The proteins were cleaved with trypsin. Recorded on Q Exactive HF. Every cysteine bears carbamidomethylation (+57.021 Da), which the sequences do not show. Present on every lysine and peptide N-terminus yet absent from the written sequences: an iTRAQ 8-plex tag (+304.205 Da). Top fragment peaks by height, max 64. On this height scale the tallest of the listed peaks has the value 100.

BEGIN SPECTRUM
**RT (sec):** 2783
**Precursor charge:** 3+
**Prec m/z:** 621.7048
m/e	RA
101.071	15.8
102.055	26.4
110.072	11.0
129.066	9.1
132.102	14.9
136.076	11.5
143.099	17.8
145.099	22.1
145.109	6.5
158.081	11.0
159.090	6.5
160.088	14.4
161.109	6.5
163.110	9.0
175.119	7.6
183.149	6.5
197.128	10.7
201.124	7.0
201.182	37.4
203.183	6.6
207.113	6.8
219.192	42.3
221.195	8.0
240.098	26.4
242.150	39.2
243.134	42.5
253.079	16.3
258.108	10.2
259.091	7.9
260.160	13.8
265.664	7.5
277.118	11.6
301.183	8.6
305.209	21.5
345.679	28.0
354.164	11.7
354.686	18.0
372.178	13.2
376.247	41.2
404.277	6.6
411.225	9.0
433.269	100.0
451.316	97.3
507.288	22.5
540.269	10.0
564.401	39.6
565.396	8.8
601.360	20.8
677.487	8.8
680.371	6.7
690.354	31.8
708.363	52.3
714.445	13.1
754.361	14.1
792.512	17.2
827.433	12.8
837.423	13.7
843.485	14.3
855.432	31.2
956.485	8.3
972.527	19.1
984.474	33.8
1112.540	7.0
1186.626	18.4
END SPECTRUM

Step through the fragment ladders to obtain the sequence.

Charge 3+ and m/z 621.7048 put the neutral mass of the precursor at 1862.093 Da.

From a start of water plus a proton (19.018), the y ions read from the C-terminal end:
y1 451.316: +432.298 = K(+304.21)
y2 564.401: +113.085 = L/I
y3 677.487: +113.086 = L/I
y4 792.512: +115.025 = D
The last y ion falls 1070.59 short of MH+, which corresponds to a gap that this step does not resolve

b ions in order from the N-terminus, measured from a proton (1.007):
b1 433.269: +432.262 = Q with the terminal +304.21
b3 601.360: +168.091 = a gap that fits A + P (order open)
b4 714.445: +113.085 = L/I
b5 843.485: +129.040 = E
b6 972.527: +129.042 = E
b8 1186.626: +214.099 = a gap that fits D + V (order open)
End of the b ladder to MH+ - H2O: 658.46 = a gap that this step does not resolve

Joining the ladders at b 972.527 and y 792.512: 99.07 = V

Partial sequence: Q{168.091}LEEVDLLK. Read L as L or I.

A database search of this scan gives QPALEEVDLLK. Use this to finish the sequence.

168.091: PA, 168.090 by calculation
Total: 1862.097 Da calculated, 1862.093 Da from the precursor.

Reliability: high
What each peak is:
| m/z | ion |
|---|---|
| 101.071 | immonium Q |
| 102.055 | immonium E |
| 305.209 | intact tag |
| 354.164 | int LEE-H2O |
| 372.178 | int LEE |
| 411.225 | int PALE |
| 433.269 | b1 |
| 451.316 | y1 |
| 540.269 | int PALEE |
| 564.401 | y2 |
| 601.360 | b3 |
| 677.487 | y3 |
| 714.445 | b4 |
| 792.512 | y4 |
| 843.485 | b5 |
| 972.527 | b6 |
| 1186.626 | b8 |